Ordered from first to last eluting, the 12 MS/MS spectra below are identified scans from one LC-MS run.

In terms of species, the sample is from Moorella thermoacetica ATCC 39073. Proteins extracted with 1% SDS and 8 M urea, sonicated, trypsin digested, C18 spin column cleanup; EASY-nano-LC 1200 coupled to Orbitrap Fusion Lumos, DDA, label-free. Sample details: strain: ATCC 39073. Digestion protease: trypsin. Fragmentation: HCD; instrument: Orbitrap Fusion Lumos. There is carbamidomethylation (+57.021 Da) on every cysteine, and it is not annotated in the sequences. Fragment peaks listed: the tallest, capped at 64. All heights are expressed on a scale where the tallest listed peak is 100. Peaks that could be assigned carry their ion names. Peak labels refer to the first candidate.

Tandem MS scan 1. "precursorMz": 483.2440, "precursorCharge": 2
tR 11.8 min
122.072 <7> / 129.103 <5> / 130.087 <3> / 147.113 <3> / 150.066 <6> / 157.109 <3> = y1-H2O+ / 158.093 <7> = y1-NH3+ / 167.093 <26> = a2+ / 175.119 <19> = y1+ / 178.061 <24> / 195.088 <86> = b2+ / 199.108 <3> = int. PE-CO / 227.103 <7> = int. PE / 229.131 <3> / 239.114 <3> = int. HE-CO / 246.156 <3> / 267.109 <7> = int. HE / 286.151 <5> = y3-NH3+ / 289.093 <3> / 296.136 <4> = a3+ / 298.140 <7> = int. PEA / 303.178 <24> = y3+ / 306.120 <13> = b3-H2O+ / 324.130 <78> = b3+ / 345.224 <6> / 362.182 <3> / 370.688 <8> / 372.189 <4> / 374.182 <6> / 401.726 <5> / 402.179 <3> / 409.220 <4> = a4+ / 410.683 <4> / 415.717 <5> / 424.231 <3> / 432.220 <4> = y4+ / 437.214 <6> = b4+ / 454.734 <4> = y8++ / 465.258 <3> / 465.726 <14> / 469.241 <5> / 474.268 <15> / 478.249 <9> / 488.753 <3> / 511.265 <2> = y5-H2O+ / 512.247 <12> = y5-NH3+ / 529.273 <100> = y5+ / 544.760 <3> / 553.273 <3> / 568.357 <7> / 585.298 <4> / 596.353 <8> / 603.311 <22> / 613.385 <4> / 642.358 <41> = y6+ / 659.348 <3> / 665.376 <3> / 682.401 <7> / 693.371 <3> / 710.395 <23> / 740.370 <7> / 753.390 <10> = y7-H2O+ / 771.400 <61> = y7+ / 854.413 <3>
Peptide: GHEIPEAGR - very high
Intensity explained: 68% | Backbone bonds with an ion: 7 of 8 | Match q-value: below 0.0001 | Order taken from the database: A7-G8
Likely interfering peptide: RPAASLNHEEVAR [z=3] - y2+ 246.156, y3+ 345.224, y4+ 474.268, b6+ 596.353, y5+ 603.311, b7+ 710.395, y6+ 740.370, y7+ 854.413

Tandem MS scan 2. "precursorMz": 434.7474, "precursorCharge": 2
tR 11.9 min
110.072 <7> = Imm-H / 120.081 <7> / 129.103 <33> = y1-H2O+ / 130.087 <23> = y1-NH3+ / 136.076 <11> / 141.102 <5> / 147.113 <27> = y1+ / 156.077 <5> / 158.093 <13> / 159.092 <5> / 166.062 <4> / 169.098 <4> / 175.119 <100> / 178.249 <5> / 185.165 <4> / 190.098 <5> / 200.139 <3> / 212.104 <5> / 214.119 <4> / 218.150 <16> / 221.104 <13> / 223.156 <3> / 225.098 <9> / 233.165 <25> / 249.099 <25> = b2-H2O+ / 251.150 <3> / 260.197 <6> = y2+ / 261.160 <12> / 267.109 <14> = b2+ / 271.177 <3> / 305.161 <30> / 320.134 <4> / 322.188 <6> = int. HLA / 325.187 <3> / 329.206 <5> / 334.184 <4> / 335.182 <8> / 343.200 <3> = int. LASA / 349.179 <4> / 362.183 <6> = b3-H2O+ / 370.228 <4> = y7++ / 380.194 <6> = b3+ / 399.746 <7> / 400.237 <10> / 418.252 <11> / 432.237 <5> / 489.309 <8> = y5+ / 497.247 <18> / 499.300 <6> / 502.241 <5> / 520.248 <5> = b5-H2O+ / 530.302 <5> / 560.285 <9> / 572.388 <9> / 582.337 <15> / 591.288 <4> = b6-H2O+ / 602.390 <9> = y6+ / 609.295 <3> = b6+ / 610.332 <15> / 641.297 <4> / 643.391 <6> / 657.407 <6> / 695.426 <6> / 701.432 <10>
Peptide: EHLASAIK - very high
Intensity explained: 29% | Backbone bonds with an ion: 5 of 7 | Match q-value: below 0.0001 | Order taken from the database: A4-A6

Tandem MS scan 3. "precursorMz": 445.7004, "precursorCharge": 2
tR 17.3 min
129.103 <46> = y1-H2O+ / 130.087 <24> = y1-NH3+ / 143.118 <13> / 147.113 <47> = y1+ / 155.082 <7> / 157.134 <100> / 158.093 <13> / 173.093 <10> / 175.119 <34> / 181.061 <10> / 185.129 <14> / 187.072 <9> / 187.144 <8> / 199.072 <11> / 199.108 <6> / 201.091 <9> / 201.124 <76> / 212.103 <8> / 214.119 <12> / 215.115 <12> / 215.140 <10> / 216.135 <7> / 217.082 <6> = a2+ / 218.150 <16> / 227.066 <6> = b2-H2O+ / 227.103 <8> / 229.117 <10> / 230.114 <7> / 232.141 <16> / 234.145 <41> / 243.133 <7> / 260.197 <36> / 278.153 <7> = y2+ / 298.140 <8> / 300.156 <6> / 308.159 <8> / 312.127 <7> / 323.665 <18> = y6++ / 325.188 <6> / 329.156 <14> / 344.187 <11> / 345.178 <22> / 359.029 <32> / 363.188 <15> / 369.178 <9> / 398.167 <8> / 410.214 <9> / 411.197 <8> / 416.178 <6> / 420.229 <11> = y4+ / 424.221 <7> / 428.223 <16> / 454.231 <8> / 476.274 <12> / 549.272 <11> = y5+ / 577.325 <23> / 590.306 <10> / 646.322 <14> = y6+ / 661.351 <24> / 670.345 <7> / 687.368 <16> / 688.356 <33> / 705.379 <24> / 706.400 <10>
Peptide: EDPEAAMK - high
Intensity explained: 18% | Backbone bonds with an ion: 5 of 7 | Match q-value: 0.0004 | Order taken from the database: E1-D2

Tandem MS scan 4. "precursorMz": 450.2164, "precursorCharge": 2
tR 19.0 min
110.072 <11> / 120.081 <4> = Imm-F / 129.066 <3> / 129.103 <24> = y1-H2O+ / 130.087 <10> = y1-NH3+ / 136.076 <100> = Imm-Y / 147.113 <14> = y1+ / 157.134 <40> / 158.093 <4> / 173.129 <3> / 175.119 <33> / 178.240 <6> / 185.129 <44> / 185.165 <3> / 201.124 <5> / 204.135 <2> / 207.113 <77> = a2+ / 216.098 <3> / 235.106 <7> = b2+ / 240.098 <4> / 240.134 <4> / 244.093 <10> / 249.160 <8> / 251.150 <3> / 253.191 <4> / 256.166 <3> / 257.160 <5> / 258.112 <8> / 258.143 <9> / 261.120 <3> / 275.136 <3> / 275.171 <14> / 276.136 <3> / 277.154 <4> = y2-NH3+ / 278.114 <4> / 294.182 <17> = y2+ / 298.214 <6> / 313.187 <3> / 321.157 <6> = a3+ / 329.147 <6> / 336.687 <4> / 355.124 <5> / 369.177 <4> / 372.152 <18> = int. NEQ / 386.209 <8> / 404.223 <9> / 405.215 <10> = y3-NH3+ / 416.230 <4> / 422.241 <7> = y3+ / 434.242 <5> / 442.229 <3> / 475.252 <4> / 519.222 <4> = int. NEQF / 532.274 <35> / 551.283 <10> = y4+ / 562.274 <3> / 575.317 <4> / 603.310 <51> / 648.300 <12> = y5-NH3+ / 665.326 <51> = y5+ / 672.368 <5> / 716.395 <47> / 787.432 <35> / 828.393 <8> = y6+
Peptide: AYNEQFK - very high
Intensity explained: 44% | Backbone bonds with an ion: 6 of 6 | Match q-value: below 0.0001 | Order taken from the database: none
Likely interfering peptide: IALAGAEQK [z=2] - b2+ 185.129, y2+ 275.171, b3+ 298.214, y4+ 475.252, y5+ 532.274, y6+ 603.310, y7+ 716.395, y8+ 787.432

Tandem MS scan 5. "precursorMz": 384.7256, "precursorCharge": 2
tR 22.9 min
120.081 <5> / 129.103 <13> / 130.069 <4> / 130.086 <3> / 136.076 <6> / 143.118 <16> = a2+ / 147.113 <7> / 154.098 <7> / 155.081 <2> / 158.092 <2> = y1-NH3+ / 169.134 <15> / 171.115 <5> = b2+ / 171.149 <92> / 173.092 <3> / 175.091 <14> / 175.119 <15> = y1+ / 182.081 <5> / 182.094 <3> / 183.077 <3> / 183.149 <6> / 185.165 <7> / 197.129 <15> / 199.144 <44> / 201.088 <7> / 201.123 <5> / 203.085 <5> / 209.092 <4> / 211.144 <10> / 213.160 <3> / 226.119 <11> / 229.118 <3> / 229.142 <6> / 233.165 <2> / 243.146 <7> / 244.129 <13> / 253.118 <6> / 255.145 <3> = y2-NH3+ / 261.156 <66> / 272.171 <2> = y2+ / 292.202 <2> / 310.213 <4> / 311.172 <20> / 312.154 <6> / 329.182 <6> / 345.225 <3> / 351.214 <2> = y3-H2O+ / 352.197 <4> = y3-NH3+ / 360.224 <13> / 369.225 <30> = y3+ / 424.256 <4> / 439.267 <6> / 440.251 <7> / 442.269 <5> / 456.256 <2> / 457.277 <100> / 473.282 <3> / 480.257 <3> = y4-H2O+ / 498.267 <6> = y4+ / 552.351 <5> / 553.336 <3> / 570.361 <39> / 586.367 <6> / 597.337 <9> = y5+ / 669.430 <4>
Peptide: GLVEPPR as its M+1 isotope - high
Intensity explained: 13% | Backbone bonds with an ion: 5 of 6 | Order taken from the database: G1-L2
Likely interfering peptide: VVIPVNK [z=2] - y1+ 147.113, b2+ 199.144, y2+ 261.156, y3+ 360.224, y4+ 457.277, y5+ 570.361, y6+ 669.430

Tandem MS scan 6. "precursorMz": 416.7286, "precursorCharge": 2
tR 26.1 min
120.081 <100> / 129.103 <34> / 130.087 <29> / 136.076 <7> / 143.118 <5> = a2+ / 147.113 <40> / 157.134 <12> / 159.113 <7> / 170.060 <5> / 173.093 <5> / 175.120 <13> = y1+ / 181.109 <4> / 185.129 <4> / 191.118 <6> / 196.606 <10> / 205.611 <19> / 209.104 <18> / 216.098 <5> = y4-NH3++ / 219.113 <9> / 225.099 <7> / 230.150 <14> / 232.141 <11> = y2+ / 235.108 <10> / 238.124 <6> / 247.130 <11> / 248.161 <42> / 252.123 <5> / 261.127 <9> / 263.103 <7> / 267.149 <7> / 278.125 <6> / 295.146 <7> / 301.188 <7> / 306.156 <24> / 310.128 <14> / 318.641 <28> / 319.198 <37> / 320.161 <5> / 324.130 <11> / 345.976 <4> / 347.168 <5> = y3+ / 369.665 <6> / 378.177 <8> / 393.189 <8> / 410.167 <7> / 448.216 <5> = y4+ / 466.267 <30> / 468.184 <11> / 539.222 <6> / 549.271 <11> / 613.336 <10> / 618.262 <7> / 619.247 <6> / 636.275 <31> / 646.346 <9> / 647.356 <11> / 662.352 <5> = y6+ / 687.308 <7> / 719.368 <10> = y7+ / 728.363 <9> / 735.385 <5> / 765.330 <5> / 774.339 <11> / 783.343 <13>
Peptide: LGLTTDGR - high
Intensity explained: 7% | Backbone bonds with an ion: 6 of 7 | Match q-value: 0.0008 | Order taken from the database: L3-T4

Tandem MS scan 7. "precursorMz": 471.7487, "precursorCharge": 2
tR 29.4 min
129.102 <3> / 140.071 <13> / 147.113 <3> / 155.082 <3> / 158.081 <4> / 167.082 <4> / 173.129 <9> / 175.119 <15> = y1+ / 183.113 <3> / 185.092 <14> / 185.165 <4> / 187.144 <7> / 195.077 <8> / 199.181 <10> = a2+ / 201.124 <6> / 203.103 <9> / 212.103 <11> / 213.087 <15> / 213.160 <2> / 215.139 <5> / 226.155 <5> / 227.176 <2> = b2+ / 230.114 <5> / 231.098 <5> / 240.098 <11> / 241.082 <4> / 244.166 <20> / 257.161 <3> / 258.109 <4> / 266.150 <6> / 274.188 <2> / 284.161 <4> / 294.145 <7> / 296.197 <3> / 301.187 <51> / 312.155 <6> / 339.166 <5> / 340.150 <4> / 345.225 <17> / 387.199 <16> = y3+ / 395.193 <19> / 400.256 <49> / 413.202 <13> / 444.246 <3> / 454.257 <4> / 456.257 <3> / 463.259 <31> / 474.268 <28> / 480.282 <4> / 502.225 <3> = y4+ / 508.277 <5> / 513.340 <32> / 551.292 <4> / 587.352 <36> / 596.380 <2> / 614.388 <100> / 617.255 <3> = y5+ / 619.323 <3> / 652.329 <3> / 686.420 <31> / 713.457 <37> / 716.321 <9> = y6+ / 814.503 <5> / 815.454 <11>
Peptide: LIVDDPDR - high
Intensity explained: 8% | Backbone bonds with an ion: 5 of 7 | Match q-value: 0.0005 | Order taken from the database: P6-D7
Likely interfering peptide: ETVTIVGPK [z=2] - y1+ 147.113, b2+ 231.098, y2+ 244.166, y3+ 301.187, y4+ 400.256, y5+ 513.340, y6+ 614.388, y7+ 713.457, y8+ 814.503

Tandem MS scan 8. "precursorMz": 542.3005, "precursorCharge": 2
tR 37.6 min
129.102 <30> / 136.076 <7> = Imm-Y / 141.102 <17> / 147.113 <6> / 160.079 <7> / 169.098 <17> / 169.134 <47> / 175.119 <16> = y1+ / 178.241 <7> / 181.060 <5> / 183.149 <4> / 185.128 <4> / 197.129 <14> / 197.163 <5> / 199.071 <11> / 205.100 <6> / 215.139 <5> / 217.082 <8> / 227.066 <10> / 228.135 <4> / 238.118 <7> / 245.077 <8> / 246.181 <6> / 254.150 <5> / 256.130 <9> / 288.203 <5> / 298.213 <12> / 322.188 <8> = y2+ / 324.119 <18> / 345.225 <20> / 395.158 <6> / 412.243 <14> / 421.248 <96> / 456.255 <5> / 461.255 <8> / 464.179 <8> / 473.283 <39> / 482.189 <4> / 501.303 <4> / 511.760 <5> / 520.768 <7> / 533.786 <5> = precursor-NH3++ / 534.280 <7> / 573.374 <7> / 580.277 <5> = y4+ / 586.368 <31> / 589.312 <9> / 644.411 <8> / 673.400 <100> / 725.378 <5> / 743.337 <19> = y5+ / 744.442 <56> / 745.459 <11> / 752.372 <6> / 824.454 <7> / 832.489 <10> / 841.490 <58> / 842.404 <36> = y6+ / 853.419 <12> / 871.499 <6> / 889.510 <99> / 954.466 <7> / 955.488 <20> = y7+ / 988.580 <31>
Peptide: KLVYEEFR - high
Intensity explained: 11% | Backbone bonds with an ion: 6 of 7 | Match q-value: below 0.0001 | Order taken from the database: none
Likely interfering peptide: EDPASIQGLR [z=2] - b2+ 245.077, y2+ 288.203, y3+ 345.225, y4+ 473.283, y5+ 586.368, y6+ 673.400, y8+ 841.490

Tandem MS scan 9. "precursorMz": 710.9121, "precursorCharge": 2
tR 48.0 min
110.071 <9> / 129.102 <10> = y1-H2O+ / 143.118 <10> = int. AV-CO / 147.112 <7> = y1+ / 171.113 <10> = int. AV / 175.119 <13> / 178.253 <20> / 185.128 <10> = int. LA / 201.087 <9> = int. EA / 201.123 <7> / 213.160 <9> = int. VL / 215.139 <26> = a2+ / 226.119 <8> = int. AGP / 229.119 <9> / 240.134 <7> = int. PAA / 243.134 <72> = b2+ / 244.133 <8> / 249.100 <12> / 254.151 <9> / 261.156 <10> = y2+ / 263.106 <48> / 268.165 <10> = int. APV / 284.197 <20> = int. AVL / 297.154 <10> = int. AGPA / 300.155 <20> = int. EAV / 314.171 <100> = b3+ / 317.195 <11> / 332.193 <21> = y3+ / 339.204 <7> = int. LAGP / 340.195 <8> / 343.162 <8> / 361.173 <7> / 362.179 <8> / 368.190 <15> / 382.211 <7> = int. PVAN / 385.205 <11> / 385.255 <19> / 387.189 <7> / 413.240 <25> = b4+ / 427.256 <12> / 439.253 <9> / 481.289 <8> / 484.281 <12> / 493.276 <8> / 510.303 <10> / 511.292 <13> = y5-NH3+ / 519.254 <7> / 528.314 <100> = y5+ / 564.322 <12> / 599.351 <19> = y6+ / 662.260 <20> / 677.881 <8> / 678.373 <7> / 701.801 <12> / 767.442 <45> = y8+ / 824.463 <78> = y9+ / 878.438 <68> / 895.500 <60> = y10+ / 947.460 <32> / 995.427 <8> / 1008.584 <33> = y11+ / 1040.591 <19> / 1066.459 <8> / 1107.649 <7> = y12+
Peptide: LEAVLAGPAAPVANK - very high
Intensity explained: 61% | Backbone bonds with an ion: 11 of 14 | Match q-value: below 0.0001 | Order taken from the database: L1-E2, P8-A9, P11-V12

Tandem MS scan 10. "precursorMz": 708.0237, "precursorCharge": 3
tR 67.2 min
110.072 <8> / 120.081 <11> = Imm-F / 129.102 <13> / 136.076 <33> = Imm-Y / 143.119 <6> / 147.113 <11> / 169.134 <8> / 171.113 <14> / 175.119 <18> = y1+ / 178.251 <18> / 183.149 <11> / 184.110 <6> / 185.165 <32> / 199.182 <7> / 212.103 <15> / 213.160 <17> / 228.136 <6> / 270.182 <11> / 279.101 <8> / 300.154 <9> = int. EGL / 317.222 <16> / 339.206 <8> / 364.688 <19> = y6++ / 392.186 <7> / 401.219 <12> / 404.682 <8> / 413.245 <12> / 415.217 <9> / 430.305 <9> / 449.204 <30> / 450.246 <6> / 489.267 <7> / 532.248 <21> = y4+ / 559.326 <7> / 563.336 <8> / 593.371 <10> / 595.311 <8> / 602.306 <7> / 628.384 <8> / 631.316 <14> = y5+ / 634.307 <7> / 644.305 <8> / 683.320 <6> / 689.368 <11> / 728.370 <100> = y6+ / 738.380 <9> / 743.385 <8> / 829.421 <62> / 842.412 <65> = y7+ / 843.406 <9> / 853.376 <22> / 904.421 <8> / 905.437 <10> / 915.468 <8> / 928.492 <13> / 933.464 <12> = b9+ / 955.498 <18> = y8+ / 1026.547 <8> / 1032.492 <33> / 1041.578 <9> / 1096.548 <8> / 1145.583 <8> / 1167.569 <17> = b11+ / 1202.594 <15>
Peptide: EKEGLFTGAYAINPVNNER - high
Intensity explained: 35% | Backbone bonds with an ion: 7 of 18 | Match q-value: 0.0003 | Order taken from the database: E1-A9, Y10-A11, N16-E18

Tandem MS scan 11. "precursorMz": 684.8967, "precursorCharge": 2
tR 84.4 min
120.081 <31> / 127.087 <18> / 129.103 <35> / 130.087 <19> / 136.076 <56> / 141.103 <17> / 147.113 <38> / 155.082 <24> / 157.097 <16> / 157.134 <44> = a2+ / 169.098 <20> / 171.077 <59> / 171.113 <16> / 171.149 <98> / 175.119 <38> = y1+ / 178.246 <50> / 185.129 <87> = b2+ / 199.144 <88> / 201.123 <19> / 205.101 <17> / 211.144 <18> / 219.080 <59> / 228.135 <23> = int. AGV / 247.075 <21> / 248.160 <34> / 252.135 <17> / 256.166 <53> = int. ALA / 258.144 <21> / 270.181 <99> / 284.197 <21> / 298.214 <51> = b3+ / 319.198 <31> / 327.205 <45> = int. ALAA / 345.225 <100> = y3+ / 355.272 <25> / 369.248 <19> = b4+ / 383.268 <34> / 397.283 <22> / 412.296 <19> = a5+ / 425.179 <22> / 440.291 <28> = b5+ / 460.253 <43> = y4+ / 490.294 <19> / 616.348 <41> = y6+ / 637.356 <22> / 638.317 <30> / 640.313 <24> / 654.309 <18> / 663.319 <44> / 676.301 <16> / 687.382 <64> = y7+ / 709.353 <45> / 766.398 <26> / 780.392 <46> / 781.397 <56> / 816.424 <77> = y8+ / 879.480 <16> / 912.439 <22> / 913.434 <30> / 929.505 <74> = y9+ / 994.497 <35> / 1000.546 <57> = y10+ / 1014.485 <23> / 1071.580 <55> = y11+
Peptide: LALAALEAGVDGLR - very high
Intensity explained: 38% | Backbone bonds with an ion: 10 of 13 | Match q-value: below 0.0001 | Order taken from the database: L1-A2, G9-V10, G12-L13
Likely interfering peptide: VVALLGPATSGATMAASTMATK [z=3] - y1+ 147.113, b2+ 199.144, y2+ 248.160, b3+ 270.181, y3+ 319.198, b4+ 383.268, y6+ 638.317, y7+ 709.353, y8+ 780.392

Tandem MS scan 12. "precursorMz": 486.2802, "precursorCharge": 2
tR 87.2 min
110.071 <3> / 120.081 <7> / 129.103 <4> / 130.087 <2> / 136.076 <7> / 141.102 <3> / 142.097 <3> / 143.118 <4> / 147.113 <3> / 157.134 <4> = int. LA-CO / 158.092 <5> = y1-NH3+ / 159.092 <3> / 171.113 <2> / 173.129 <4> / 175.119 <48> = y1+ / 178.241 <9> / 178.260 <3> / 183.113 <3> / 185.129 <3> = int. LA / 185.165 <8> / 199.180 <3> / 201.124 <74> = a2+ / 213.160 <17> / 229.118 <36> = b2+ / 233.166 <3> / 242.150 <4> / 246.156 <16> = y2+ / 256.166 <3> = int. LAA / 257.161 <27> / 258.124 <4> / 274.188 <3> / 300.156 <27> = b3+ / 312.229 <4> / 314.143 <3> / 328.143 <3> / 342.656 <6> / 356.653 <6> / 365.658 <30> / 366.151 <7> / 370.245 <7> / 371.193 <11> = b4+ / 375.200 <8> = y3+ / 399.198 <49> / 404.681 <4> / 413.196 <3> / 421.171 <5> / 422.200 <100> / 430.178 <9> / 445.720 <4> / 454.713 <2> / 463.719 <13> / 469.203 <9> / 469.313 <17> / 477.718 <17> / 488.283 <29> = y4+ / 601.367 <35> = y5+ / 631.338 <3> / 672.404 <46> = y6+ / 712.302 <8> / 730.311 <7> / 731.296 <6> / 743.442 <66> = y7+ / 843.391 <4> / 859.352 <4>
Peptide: DLAAILEAR - very high
Intensity explained: 47% | Backbone bonds with an ion: 7 of 8 | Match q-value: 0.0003 | Order taken from the database: D1-L2